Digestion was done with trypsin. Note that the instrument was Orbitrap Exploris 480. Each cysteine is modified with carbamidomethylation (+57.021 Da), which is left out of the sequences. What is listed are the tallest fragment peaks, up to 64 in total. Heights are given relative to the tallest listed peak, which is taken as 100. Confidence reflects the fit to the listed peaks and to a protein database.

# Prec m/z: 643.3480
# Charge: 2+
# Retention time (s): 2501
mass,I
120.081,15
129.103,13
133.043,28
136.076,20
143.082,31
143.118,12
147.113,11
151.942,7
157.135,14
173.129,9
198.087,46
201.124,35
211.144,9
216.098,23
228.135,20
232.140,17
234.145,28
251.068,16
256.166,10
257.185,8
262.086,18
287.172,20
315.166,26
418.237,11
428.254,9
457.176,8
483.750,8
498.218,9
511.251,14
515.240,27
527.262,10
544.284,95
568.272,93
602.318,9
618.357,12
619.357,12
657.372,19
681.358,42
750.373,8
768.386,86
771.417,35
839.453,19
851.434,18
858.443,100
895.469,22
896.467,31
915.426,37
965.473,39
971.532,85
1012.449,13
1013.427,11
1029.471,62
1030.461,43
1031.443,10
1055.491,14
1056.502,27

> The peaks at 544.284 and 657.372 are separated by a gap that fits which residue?
A residue mass of 113.084, that of leucine or isoleucine (L/I), matches the observed gap of 113.088.

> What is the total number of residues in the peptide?
Its length is 13 residues.

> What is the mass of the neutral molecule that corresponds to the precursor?
1284.681 Da, where the mass equals 2 times (m/z − 1.00728).

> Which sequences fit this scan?
GSAVLSNLPTNGR
Certainty: 0.99

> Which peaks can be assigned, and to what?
{"232.14": "y2", "544.28": "y5", "657.37": "y6", "771.42": "y7", "858.44": "y8", "971.53": "y9", "216.10": "b3", "315.17": "b4", "428.25": "b5", "839.45": "b9", "527.26": "y5-NH3", "198.09": "b3-H2O", "287.17": "a4"}

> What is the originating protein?
glucan 1,4-alpha-glucosidase (AO090003000321, Q2ULP9, Aspergillus oryzae), residues 256 to 268.

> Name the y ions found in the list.
y2, y5, y6, y7, y8 and y9.

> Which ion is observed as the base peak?
m/z 858.443 is y8: the last 8 residues (SNLPTNGR), charge 1+.